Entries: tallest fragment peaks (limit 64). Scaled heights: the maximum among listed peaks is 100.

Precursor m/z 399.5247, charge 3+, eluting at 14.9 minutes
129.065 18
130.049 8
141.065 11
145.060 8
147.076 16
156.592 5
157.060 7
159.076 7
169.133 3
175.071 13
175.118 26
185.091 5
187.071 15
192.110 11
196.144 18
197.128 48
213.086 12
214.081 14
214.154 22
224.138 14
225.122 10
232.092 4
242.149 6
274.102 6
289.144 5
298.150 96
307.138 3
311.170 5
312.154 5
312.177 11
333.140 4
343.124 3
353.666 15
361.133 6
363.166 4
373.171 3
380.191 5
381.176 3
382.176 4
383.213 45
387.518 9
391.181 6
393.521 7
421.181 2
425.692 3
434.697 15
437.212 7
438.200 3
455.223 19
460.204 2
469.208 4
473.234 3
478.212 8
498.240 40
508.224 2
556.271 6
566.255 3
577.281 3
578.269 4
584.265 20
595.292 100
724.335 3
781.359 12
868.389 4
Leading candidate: QLSSGEPDAHR [0.99]
Molecular formula: C48H77N17O19 | Precursor error: -4.9 ppm | Backbone bonds with an ion: 9 of 10 | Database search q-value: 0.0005 | Protein match: Uncharacterized protein (NVIE_024640, A0A060HML0) | Location: 60-70 | Taxon: Nitrososphaera viennensis
Assignments: internal SG = 145.060, internal SS-CO = 147.076, y2++ = 156.592, internal SS-H2O = 157.060, internal GE-CO = 159.076, internal SS = 175.071, y1 = 175.118, internal PD-CO = 185.091, internal GE = 187.071, y3++ = 192.110, internal PD = 213.086, internal SSG-H2O = 214.081, a2 = 214.154, b2-H2O = 224.138, b2-NH3 = 225.122, internal SSG = 232.092, b2 = 242.149, internal SGE = 274.102, y5-H2O++ = 289.144, y5++ = 298.150, b3-H2O = 311.170, b3-NH3 = 312.154, y2 = 312.177, y6-H2O++ = 353.666, internal SSGE = 361.133, y7-H2O++ = 382.176, y3 = 383.213, y7++ = 391.181, p-H2O+++ = 393.521, internal PDAH = 421.181, y8-H2O++ = 425.692, y8++ = 434.697, b5-H2O = 455.223, y9-H2O++ = 469.208, b5 = 473.234, y9++ = 478.212, y4 = 498.240, y5-H2O = 577.281, y5-NH3 = 578.269, b6-H2O = 584.265, y5 = 595.292, y6 = 724.335, y7 = 781.359, y8 = 868.389

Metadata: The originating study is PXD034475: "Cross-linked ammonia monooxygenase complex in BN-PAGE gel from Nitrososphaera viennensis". Taxon: Nitrososphaera viennensis EN76. Sample conditions: strain: EN76; material: membrane protein complex (ammonia monooxygenase band); treatment: DSSO cross-linking; medium: freshwater medium with ammonium chloride and pyruvate, continuous culture; extract: DDM membrane extract, BN-PAGE band 7. Enzyme: trypsin. MS/MS on Q Exactive HF, fragmentation by HCD.